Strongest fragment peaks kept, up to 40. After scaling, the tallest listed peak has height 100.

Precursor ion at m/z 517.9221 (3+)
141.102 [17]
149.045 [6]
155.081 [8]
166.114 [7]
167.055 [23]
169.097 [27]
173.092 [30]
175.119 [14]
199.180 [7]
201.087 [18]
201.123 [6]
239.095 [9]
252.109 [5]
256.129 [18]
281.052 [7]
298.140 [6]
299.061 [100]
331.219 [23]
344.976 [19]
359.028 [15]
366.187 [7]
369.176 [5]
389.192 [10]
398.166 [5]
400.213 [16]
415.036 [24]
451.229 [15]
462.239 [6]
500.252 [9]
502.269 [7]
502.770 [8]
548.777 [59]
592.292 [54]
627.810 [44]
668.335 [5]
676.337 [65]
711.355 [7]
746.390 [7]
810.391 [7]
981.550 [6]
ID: AEPASPAEAPQGDRR - confident
Theoretical neutral mass: 1550.7437 Da
Intensity explained: 60%
Bond coverage: 8 of 14
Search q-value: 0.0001
Source protein: Myb-binding protein 1A (Mybbp1a, O35821)
Location: 10-24
Species: Rattus norvegicus
Residues the ladder does not order: A1-E2, A7-E8, A9-D13
Ions assigned: 141.102 -> int(PA-CO) | 166.114 -> y2++ | 169.097 -> int(PA) | 173.092 -> a2 | 175.119 -> y1 | 201.087 -> b2 | 256.129 -> int(PAS) | 298.140 -> b3 | 331.219 -> y2 | 369.176 -> b4 | 398.166 -> int(PQGD) | 400.213 -> y7++ | 451.229 -> y13+++ | 500.252 -> y9++ | 548.777 -> y10++ | 592.292 -> y11++ | 627.810 -> y12++ | 676.337 -> y13++ | 711.355 -> y6-NH3

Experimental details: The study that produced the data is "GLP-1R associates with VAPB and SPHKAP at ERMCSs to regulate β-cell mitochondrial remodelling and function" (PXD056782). The sample originates from Rattus norvegicus. The study asks how the activated GLP-1 receptor in pancreatic beta cells links to mitochondrial remodelling. Anti-FLAG co-immunoprecipitates from rat INS-1 832/3 cells stably expressing SNAP/FLAG-tagged human GLP-1R were analysed by label-free LC-MS/MS to define receptor interactors under vehicle versus brief agonist stimulation. Sample conditions: material: beta cell line (insulinoma cells); extract: anti-FLAG co-immunoprecipitate, on-bead tryptic digest. The sample was digested using trypsin. Acquired on Q Exactive with HCD.